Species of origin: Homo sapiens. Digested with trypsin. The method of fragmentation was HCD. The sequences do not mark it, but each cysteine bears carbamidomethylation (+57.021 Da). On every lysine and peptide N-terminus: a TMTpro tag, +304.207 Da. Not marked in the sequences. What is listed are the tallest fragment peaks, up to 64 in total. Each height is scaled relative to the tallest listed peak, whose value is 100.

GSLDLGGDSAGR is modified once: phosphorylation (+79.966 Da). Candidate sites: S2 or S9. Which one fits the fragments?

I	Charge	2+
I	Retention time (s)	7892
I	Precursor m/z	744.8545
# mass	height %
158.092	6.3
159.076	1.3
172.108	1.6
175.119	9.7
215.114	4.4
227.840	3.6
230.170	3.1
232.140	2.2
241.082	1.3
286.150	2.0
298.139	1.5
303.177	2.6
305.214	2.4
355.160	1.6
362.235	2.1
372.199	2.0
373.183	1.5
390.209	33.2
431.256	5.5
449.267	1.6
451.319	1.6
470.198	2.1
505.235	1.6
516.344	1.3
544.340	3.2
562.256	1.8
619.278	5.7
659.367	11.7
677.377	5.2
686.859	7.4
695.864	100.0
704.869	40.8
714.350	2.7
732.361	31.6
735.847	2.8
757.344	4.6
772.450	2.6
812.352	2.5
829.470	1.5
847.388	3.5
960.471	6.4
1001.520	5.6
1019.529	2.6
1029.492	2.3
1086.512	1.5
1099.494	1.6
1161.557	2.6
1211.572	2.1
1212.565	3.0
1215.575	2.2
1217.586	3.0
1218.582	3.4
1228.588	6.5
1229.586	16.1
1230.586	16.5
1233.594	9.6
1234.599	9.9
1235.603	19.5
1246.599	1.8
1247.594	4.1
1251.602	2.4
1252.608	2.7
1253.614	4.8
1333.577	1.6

GS(ph)LDLGGDSAGR, modified at S2. Putting the modification on S2 matches y4 at 390.209, y8 at 732.361 and y10 at 960.471; putting it on S9 does not.

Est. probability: 0.99
Peak annotations:
175.119 → y1
232.140 → y2
303.177 → y3
390.209 → y4
505.235 → y5
562.256 → y6
619.278 → y7
732.361 → y8
847.388 → y9
960.471 → y10
362.235 → b1
757.344 → b4
1099.494 → b8
158.092 → y1-17
215.114 → y2-17
286.150 → y3-17
372.199 → y4-18
373.183 → y4-17
714.350 → y8-18
1029.492 → y11-98
431.256 → b2-98
544.340 → b3-98
659.367 → b4-98
772.450 → b5-98
829.470 → b6-98
1001.520 → b8-98
695.864 → prec-98^2
735.847 → prec-18^2
159.076 → int. SA
305.214 → intact tag